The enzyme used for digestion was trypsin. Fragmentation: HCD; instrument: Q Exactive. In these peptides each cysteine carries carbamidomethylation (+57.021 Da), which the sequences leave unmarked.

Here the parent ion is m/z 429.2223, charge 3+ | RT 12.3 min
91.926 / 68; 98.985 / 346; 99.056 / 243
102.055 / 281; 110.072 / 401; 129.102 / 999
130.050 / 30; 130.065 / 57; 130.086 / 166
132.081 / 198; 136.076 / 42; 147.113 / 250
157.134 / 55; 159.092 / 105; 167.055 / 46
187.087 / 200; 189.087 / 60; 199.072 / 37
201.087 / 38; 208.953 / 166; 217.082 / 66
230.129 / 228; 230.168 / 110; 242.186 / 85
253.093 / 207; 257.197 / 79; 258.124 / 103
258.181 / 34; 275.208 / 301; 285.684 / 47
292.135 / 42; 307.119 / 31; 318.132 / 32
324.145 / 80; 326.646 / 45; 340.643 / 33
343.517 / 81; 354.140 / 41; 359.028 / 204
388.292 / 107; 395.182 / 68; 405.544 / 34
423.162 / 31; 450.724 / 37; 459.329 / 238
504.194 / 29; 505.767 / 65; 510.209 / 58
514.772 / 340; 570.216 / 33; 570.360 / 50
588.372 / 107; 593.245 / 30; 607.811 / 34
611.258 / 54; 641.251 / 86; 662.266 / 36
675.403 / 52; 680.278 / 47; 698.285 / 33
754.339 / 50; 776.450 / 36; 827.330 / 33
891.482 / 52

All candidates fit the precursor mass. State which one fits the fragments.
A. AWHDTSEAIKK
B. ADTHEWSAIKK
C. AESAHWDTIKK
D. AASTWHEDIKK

Chosen: A (AWHDTSEAIKK).

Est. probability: 99%
Identified fragments:
ion	m/z
Imm-E	102.055
Imm-H	110.072
y1-H2O	129.102
y1-NH3	130.086
y1	147.113
Imm-W	159.092
b3-H2O++	189.087
DT-H2O internal	199.072
EA internal	201.087
DT internal	217.082
a2	230.129
y4++	230.168
IK internal	242.186
HD internal	253.093
y2-H2O	257.197
b2	258.124
y2-NH3	258.181
y2	275.208
y5-H2O++	285.684
TSE internal	318.132
WH internal	324.145
b6-H2O++	340.643
y9+++	343.517
HDT internal	354.140
y3	388.292
b3	395.182
y10+++	405.544
y4	459.329
y9-H2O++	505.767
b4	510.209
y9++	514.772
y5-H2O	570.360
y5	588.372
b5-H2O	593.245
y10++	607.811
b5	611.258
y6	675.403
b6-H2O	680.278
b6	698.285
y7	776.450
b7	827.330
y8	891.482